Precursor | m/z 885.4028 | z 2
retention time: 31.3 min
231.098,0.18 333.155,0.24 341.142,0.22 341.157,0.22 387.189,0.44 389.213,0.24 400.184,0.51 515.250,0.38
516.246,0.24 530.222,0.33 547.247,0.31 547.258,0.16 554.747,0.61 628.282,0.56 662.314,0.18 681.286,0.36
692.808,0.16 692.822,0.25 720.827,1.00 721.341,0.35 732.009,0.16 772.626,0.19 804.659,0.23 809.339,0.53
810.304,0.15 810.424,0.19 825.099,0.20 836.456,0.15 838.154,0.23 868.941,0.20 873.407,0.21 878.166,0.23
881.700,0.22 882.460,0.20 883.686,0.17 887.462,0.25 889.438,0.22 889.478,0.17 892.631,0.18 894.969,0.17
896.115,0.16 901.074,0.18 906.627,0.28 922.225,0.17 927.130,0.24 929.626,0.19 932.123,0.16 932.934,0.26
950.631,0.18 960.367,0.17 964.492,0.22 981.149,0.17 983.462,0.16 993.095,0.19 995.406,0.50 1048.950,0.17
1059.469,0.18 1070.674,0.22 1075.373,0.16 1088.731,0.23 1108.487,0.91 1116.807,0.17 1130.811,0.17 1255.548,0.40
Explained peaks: 231.098 y2 +DP | 387.189 y4 +GV | 515.250 y5 +Q | 662.314 y6 +F | 341.142 b3 +NPE | 681.286 b6 +PQD | 809.339 b7 +Q | 995.406 b9 +GE | 1108.487 b10 +L | 1255.548 b11 +F | 333.155 FQG internal | 400.184 QGVD internal
ID: NPEPQDQGELFQGVDP (prob. 99%)
PTMs: none
Elemental formula: C76H112N20O29
Precursor error: +0.4 ppm
Matched intensity: 28%
Protein: Neurosecretory protein VGF (Vgf, Q0VGU4)
Location: 65-80
Neutral mass: 1768.791 Da
Residues the ladder does not order: N1-E3, P4-D6, G8-E9, G13-V14, D15-P16

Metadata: Species sampled: Mus musculus. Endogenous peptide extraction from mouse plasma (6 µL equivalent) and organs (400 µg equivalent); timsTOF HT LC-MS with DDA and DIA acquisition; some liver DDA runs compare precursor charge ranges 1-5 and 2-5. Enzyme: none (no digestion step). Source instrument: timsTOF HT.